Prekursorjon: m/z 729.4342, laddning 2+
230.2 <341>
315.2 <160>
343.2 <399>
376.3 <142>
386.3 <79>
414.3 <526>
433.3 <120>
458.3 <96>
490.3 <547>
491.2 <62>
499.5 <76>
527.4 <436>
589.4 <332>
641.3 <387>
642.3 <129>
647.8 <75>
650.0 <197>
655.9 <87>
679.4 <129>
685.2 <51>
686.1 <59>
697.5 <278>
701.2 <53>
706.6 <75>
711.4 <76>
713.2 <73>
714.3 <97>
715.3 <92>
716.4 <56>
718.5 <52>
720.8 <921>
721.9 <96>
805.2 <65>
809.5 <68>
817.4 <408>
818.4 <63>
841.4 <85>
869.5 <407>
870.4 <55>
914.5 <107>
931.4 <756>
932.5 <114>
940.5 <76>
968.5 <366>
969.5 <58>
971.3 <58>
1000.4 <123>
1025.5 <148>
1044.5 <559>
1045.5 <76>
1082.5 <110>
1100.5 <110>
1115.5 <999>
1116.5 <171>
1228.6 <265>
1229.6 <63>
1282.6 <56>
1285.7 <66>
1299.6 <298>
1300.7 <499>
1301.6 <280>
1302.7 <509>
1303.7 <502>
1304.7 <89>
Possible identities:
  [TMT6plex]-LALNC[Nethylmaleimide]VGGK[TMT6plex], 0.99
PTMs: a TMT 6/10/11-plex tag on the N-terminus, N-ethylmaleimide on C5 and a TMT 6/10/11-plex tag on K9; Elemental formula: C59[13C]8H114N14[15N]2O17S; Monoisotopic mass: 1456.8478 Da; Protein: Enoyl-[acyl-carrier-protein] reductase, mitochondrial (Mecr, Q9DCS3); Protein positions: 259-267; Species: Mus musculus
Identified fragments:
230.2 <341> "unknown"
315.2 <160> "a1"
343.2 <399> "b1"
376.3 <142> "y1"
386.3 <79> "a2"
414.3 <526> "b2"
433.3 <120> "y2"
458.3 <96> "unknown"
490.3 <547> "y3"
491.2 <62> "y3 isotope"
499.5 <76> "a3"
527.4 <436> "b3"
589.4 <332> "y4"
641.3 <387> "b4"
642.3 <129> "b4 isotope"
647.8 <75> "unknown"
650.0 <197> "unknown"
655.9 <87> "unknown"
679.4 <129> "unknown"
685.2 <51> "unknown"
686.1 <59> "unknown"
697.5 <278> "unknown"
701.2 <53> "unknown"
706.6 <75> "unknown"
711.4 <76> "unknown"
713.2 <73> "unknown"
714.3 <97> "unknown"
715.3 <92> "unknown"
716.4 <56> "unknown"
718.5 <52> "unknown"
720.8 <921> "unknown"
721.9 <96> "unknown"
805.2 <65> "unknown"
809.5 <68> "unknown"
817.4 <408> "y5"
818.4 <63> "y5 isotope"
841.4 <85> "unknown"
869.5 <407> "b5"
870.4 <55> "b5 isotope"
914.5 <107> "y6-17"
931.4 <756> "y6"
932.5 <114> "y6 isotope"
940.5 <76> "a6"
968.5 <366> "b6"
969.5 <58> "b6 isotope"
971.3 <58> "unknown"
1000.4 <123> "unknown"
1025.5 <148> "b7"
1044.5 <559> "y7"
1045.5 <76> "y7 isotope"
1082.5 <110> "b8"
1100.5 <110> "unknown"
1115.5 <999> "y8"
1116.5 <171> "y8 isotope"
1228.6 <265> "unknown"
1229.6 <63> "unknown"
1282.6 <56> "unknown"
1285.7 <66> "unknown"
1299.6 <298> "unknown"
1300.7 <499> "unknown"
1301.6 <280> "unknown"
1302.7 <509> "unknown"
1303.7 <502> "unknown"
1304.7 <89> "unknown"

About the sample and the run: The sample was obtained from Mus musculus. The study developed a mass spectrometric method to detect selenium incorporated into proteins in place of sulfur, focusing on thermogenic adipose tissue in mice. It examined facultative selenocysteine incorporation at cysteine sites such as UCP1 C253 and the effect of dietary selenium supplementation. Digestion enzyme: trypsin. MS/MS on LTQ Orbitrap Velos, fragmentation by CID. Low-resolution MS/MS; allow 0.5 m/z on fragment masses.